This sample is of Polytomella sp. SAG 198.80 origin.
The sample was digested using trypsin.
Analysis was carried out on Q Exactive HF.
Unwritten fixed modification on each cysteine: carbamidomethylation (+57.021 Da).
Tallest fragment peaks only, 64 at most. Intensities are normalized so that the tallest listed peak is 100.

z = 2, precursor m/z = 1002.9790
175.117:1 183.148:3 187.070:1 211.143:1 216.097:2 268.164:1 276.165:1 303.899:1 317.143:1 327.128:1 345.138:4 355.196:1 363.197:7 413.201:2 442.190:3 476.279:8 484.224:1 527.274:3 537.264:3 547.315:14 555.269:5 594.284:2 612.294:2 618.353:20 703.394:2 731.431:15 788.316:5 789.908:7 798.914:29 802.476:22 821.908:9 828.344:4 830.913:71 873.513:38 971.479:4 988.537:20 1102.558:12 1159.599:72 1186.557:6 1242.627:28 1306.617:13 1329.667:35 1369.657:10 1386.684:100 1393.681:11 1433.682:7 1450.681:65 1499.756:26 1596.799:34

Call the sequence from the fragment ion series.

Charge 2+ and m/z 1002.9790 put the neutral mass of the precursor at 2003.943 Da.

y-ion ladder, read starting at the C-terminus, from H2O plus a proton (19.018):
y1 175.117: +156.099 = R
y2 276.165: +101.048 = T
y3 363.197: +87.032 = S
y4 476.279: +113.082 = L/I
y5 547.315: +71.036 = A
y6 618.353: +71.038 = A
y7 731.431: +113.078 = L/I
y8 802.476: +71.045 = A
y9 873.513: +71.037 = A
y10 988.537: +115.024 = D
y12 1159.599: +171.062 = a gap that fits G + N (order open)
y13 1306.617: +147.018 = M(+15.99)
y15 1450.681: +144.064 = a gap that fits G + S (order open)
From the final y ion to the whole peptide (MH+): 554.27 = unidentified residues

Starting from a proton (1.007), the b series reads from the N-terminus:
b ion 216.097: +215.090 = a gap that fits N + T, or Q + S (order open)
b ion 345.138: +129.041 = E
b ion 442.190: +97.052 = P
b ion 555.269: +113.079 = L/I
b ion 612.294: +57.025 = G

Between the cleavages of b 612.294 and y 1306.617, by the precursor mass: 87.05 = S

Together the steps give {215.090}EPLGSM[+15.9949]{171.062}DAALAALSTR, with each open stretch written as its mass. Each L may be isoleucine.

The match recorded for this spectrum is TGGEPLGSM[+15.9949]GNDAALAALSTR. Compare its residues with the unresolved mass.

TGG weighs 215.091, for the gap of 215.090.
GN weighs 171.064, for the gap of 171.062.
Calculated mass 2003.958 Da; observed 2003.943 Da.

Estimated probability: 0.99
Peak labels:
y1: 175.12
int(PL-CO): 183.15
int(GE): 187.07
int(PL): 211.14
b3: 216.10
int(PLG): 268.16
y2: 276.17
a4: 317.14
b4-H2O: 327.13
b4: 345.14
int(PLGS): 355.20
y3: 363.20
b5: 442.19
y4: 476.28
a6: 527.27
b6-H2O: 537.26
y5: 547.32
b6: 555.27
b7-H2O: 594.28
b7: 612.29
y6: 618.35
y7: 731.43
y17-CH4SO++: 798.91
y8: 802.48
y17-H2O++: 821.91
b9-H2O: 828.34
y17++: 830.91
y9: 873.51
y10: 988.54
y12: 1159.60
y13-CH4SO: 1242.63
y13: 1306.62
y14-CH4SO: 1329.67
y15-CH4SO: 1386.68
y14: 1393.68
y15: 1450.68